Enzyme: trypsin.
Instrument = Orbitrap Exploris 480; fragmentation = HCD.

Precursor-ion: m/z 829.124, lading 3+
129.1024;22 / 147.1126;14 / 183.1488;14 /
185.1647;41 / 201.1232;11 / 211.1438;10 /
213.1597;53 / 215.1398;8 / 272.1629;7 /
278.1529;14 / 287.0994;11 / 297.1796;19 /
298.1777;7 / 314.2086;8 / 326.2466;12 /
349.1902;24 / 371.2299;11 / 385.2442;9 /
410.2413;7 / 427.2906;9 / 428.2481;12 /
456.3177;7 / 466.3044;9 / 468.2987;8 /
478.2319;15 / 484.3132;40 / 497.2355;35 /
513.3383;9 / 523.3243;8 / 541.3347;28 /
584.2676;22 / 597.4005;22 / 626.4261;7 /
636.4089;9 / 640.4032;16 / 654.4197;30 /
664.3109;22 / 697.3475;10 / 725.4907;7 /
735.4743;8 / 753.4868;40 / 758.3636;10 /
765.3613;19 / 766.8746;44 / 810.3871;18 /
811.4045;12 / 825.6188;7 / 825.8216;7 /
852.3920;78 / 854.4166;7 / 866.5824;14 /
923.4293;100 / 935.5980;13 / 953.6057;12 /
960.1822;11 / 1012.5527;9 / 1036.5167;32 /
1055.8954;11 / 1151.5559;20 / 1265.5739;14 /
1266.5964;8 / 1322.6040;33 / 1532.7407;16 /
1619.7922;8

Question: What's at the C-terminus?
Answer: K (lysine).

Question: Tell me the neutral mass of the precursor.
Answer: Subtract 1.00728 from the m/z and multiply the result by 3: 2484.350 Da.

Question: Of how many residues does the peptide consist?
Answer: 24 residues long.

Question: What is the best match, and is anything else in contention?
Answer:
* IVITGIGVISPLGNDLASTWEAMK | high, 90%

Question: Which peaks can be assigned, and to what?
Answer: 147.1126 [y1]; 278.1529 [y2]; 349.1902 [y3]; 478.2319 [y4]; 664.3109 [y5]; 765.3613 [y6]; 852.3920 [y7]; 923.4293 [y8]; 1036.5167 [y9]; 1265.5739 [y11]; 1322.6040 [y12]; 1532.7407 [y14]; 766.8746 [y14^2]; 1619.7922 [y15]; 810.3871 [y15^2]; 213.1597 [b2]; 326.2466 [b3]; 427.2906 [b4]; 484.3132 [b5]; 597.4005 [b6]; 654.4197 [b7]; 753.4868 [b8]; 953.6057 [b10]; 129.1024 [y1-H2O]; 758.3636 [y14-NH3^2]; 466.3044 [b5-H2O]; 636.4089 [b7-H2O]; 735.4743 [b8-H2O]; 935.5980 [b10-H2O]; 185.1647 [a2]; 456.3177 [a5]; 626.4261 [a7]; 725.4907 [a8]; 183.1488 [int(PL-CO)]; 201.1232 [int(IS)]; 211.1438 [int(PL)]; 215.1398 [int(IT)]; 272.1629 [int(ITG)]; 287.0994 [int(GND)]; 298.1777 [int(ISP)]; 314.2086 [int(VIT)]; 371.2299 [int(VITG)]; 385.2442 [int(ITGI)]; 497.2355 [int(PLGND)]

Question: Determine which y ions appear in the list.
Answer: y1, y2, y3, y4, y5, y6, y7, y8, y9, y11, y12, y14 and y15.

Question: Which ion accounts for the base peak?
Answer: It is y8 at m/z 923.4293: the last 8 residues (ASTWEAMK), charge 1+.